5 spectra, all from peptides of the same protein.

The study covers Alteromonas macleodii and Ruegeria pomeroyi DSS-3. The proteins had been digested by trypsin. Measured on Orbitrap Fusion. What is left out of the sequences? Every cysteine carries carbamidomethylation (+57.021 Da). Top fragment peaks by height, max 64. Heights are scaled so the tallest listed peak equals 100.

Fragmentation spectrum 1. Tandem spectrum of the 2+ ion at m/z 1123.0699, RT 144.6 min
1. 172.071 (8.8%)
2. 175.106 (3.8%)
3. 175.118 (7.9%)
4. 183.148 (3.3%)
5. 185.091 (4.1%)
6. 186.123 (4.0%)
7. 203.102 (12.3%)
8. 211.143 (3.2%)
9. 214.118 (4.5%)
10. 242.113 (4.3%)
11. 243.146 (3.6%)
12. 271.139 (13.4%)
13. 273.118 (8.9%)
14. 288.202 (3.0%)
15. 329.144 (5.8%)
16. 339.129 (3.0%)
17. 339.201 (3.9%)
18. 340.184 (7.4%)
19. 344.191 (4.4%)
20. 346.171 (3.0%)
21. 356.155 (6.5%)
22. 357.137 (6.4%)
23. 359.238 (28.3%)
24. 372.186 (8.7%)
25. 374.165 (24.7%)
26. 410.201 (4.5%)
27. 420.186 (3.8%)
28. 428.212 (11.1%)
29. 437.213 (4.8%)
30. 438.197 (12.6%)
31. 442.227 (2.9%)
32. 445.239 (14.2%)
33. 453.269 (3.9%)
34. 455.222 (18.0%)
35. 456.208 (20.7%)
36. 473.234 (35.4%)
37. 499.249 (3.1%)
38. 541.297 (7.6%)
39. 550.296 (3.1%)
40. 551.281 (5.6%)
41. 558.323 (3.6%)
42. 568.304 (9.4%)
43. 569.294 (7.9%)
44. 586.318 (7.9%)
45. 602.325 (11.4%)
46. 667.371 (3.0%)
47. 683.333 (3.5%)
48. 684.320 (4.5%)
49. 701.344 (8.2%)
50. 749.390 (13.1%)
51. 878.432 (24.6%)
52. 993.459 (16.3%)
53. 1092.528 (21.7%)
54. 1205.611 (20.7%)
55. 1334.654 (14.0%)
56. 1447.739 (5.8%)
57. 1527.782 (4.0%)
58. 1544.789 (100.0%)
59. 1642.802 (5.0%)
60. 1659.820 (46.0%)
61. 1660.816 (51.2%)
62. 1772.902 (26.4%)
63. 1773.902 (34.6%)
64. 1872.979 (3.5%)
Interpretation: TTGNVIDPLEIVDEFGADALR
Confidence in the match: firm
Peak annotations: 1544.789: y14 | 1660.816: y15 isotope | 1659.820: y15 | 473.234: b5 | 1773.902: y16 isotope | 359.238: y3 | 1772.902: y16 | 374.165: b4 | 878.432: y8 | 1092.528: y10 | 456.208: b5-NH3 | 1205.611: y11 | 455.222: b5-H2O | 993.459: y9 | 445.239: a5 | 1334.654: y12 | 271.139: internal GNV | 749.390: y7 | 203.102: b2 | 602.325: y6 | 568.304: b6-H2O | 273.118: internal TGN | 172.071: internal GN | 372.186: internal TGNV | 701.344: b7 | 586.318: b6 | 175.118: y1 | 569.294: b6-NH3 | 340.184: internal PLE | 356.155: b4-H2O | 357.137: b4-NH3 | 1447.739: y13 | 1642.802: y15-NH3 | 214.118: internal NV | 684.320: b7-NH3 | 242.113: b3-H2O | 185.091: b2-H2O | 186.123: internal NV-CO | 453.269: internal PLEI | 175.106: a2 | 558.323: a6 | 683.333: b7-H2O | 183.148: internal PL-CO | 211.143: internal PL | 346.171: a4 | 288.202: y2 | 442.227: internal NVID

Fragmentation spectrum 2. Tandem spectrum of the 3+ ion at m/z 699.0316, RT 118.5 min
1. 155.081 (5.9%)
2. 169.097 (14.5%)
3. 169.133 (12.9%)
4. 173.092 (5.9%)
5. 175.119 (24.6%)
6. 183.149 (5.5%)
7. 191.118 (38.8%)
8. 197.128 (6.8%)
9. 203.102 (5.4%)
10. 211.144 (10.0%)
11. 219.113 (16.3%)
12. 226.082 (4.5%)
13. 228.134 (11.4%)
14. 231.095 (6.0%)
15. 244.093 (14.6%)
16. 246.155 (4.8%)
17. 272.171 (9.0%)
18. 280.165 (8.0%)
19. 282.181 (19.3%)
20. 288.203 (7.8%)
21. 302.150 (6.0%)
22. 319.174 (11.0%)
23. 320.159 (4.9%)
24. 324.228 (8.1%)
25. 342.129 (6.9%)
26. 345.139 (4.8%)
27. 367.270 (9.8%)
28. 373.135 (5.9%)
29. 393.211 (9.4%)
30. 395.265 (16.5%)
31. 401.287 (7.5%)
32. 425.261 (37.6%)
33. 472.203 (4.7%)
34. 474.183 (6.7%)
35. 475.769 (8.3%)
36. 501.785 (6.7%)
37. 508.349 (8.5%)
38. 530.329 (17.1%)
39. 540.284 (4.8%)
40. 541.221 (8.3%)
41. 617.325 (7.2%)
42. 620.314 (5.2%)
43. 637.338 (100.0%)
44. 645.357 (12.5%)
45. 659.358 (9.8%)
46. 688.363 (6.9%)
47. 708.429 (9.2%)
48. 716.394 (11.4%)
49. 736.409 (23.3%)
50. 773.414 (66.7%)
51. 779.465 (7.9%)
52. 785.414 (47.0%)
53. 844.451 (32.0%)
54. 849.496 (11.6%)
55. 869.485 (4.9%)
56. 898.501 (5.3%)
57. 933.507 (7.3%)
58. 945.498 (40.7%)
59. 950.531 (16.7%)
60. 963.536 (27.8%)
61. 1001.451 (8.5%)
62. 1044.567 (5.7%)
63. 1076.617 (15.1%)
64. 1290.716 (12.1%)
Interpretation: AFTENEIDVINLVPDHLR
Confidence in the match: firm
Peak annotations: 637.338: y5 | 191.118: a2 | 425.261: y3 | 963.536: y8 | 175.119: y1 | 736.409: y6 | 219.113: b2 | 1076.617: y9 | 1290.716: y11 | 849.496: y7 | 319.174: y5++ | 1001.451: b9-H2O | 288.203: y2 | 474.183: internal TENE | 302.150: b3-H2O | 373.135: internal ENE | 620.314: y5-NH3 | 320.159: b3 | 540.284: y4 | 345.139: internal TEN | 472.203: internal NEID
Another precursor seems to contribute: APLIIEAANGPVTAGADEILR (3+, m/z 697.72): 169.097: b2 | 282.181: b3 | 395.265: b4 | 401.287: y3 | 508.349: b5 | 530.329: y4 | 645.357: y5 | 708.429: b7 | 716.394: y6 | 773.414: y7 | 779.465: b8 | 844.451: y8 | 945.498: y9 | 950.531: b10 | 1044.567: y10

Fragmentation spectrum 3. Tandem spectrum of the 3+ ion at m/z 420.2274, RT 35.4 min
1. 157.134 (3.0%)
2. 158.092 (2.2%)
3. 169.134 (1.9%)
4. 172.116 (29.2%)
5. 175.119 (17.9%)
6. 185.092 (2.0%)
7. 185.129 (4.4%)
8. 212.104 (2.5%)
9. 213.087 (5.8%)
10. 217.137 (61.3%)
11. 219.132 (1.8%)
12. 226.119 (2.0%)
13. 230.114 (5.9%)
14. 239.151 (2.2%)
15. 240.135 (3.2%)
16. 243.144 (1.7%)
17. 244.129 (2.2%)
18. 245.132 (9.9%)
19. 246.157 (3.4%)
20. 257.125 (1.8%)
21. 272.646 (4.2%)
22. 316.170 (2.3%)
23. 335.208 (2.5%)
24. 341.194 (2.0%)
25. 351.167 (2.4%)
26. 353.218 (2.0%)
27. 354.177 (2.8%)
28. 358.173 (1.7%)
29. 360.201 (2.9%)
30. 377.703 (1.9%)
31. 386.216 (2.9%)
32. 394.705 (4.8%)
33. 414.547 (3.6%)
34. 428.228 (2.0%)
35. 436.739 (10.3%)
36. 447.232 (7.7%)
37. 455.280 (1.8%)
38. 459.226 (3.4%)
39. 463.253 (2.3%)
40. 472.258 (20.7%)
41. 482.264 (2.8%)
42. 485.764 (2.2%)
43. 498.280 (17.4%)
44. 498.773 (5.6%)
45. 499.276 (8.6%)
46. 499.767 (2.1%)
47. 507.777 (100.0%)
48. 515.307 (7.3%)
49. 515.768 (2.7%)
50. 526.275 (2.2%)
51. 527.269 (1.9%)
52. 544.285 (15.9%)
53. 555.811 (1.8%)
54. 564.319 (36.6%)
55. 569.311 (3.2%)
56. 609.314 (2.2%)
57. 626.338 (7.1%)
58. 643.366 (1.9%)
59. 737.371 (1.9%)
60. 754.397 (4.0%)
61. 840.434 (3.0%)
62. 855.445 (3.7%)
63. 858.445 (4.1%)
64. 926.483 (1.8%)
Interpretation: MLAATQQPSRR
Confidence in the match: firm
Peak annotations: 507.777: y9++ | 217.137: a2 | 564.319: y10++ | 472.258: y8++ | 175.119: y1 | 498.280: y4-NH3 | 436.739: y7++ | 245.132: b2 | 515.307: y4 | 626.338: y5-NH3 | 230.114: internal TQ | 498.773: y9-H2O++ | 185.129: internal LA | 754.397: y6-NH3 | 855.445: y7-NH3 | 157.134: internal LA-CO | 386.216: y6++ | 354.177: internal QQP | 212.104: internal TQ-H2O | 463.253: y8-H2O++ | 316.170: b3 | 158.092: y1-NH3 | 244.129: internal AAT | 226.119: internal QP | 428.228: y7-NH3++ | 341.194: internal PSR | 185.092: internal PS | 377.703: y6-NH3++ | 643.366: y5 | 555.811: y10-NH3++ | 926.483: y8-NH3 | 257.125: internal QQ | 358.173: internal TQQ

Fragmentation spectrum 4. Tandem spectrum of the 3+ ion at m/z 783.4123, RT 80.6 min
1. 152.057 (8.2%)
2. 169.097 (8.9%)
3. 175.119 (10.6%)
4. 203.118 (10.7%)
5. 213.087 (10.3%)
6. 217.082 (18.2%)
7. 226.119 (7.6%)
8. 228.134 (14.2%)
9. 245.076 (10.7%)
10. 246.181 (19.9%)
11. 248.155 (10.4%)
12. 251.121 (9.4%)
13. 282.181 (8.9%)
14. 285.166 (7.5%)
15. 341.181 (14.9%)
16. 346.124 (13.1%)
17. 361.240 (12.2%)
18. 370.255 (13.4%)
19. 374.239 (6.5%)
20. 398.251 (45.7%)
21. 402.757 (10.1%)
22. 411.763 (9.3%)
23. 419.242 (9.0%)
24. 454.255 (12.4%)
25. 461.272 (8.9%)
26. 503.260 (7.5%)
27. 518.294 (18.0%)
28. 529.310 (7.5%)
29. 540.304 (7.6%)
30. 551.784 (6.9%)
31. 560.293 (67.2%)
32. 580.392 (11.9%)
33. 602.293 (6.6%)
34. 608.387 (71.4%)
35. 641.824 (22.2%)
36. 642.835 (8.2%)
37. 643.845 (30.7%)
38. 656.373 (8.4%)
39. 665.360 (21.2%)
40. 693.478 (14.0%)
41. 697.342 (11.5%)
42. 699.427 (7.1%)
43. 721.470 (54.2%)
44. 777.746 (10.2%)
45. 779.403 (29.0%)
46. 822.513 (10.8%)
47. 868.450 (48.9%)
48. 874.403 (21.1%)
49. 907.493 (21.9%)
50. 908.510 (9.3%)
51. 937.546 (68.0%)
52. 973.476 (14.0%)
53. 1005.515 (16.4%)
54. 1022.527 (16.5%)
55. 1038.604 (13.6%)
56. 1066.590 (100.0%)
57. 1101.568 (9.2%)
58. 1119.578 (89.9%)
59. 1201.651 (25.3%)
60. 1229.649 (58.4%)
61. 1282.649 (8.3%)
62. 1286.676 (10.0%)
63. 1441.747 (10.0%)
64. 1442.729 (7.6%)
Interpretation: RQIPIITDEYPDKNFGSGAVK
Confidence in the match: firm
Peak annotations: 1066.590: b9 | 1119.578: y11 | 608.387: b5 | 937.546: b8 | 560.293: y11++ | 1229.649: b10 | 721.470: b6 | 398.251: b3 | 779.403: y8 | 1201.651: a10 | 641.824: y12++ | 907.493: y9 | 665.360: y7 | 246.181: y2 | 217.082: internal TD | 518.294: y6 | 1022.527: y10 | 341.181: internal PDK | 228.134: internal GAV | 693.478: a6 | 370.255: a3 | 346.124: internal TDE | 454.255: y9++ | 361.240: b6++ | 580.392: a5 | 697.342: y13-H2O++ | 822.513: b7 | 245.076: internal DE | 248.155: b4++ | 213.087: internal PD | 402.757: b7-H2O++ | 411.763: b7++ | 1101.568: b20++ | 461.272: y5 | 1282.649: y12 | 540.304: internal PIITD | 285.166: b2 | 551.784: y11-NH3++ | 602.293: internal PDKNF | 374.239: y4

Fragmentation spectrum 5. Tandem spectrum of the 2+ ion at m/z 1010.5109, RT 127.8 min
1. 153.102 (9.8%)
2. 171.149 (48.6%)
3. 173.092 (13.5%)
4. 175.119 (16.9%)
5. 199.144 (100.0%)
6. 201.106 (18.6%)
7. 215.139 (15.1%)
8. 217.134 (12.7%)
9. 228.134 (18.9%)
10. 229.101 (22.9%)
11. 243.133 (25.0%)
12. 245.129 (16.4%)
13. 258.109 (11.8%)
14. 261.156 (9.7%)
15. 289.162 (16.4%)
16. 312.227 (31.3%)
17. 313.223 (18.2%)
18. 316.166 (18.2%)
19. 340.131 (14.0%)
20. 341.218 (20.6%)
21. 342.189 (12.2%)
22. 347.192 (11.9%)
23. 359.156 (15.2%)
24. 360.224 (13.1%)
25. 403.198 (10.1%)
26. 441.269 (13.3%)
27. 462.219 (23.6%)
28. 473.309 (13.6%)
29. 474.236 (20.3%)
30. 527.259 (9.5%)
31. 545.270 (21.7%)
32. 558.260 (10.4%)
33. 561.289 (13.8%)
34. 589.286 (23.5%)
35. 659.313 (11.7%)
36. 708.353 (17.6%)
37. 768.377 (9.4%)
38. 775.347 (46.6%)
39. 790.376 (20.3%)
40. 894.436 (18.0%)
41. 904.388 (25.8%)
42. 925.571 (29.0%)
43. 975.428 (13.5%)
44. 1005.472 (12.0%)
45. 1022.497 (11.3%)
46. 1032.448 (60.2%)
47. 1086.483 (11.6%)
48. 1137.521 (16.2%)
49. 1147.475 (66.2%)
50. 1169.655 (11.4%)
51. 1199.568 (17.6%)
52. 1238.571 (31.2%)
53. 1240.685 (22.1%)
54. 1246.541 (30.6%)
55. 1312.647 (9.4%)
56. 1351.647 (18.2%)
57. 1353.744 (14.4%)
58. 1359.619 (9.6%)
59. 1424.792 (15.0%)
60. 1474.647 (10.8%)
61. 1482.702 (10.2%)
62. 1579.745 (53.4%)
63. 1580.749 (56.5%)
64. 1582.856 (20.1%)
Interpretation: VVIEPMLTDQWFVDAEK
Confidence in the match: firm
Peak annotations: 199.144: b2 | 1580.749: y13 isotope | 1579.745: y13 | 171.149: a2 | 312.227: b3 | 1238.571: y10 | 462.219: y4 | 790.376: y13++ | 1351.647: y11 | 894.436: y7 | 708.353: y6 | 1137.521: y9 | 561.289: y5 | 441.269: b4 | 1005.472: y8-NH3 | 347.192: y3 | 1022.497: y8 | 558.260: internal PMLTD | 1482.702: y12 | 1312.647: b11

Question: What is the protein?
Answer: Valine--tRNA ligase (valS, Q5LP30, Ruegeria pomeroyi).

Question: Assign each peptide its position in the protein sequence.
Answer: MLAATQQPSRR (96-106), RQIPIITDEYPDKNFGSGAVK (290-310), AFTENEIDVINLVPDHLR (362-379), VVIEPMLTDQWFVDAEK (444-460), TTGNVIDPLEIVDEFGADALR (665-685).

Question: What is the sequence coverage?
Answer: Covered: 88 of 1020 residues = 9%.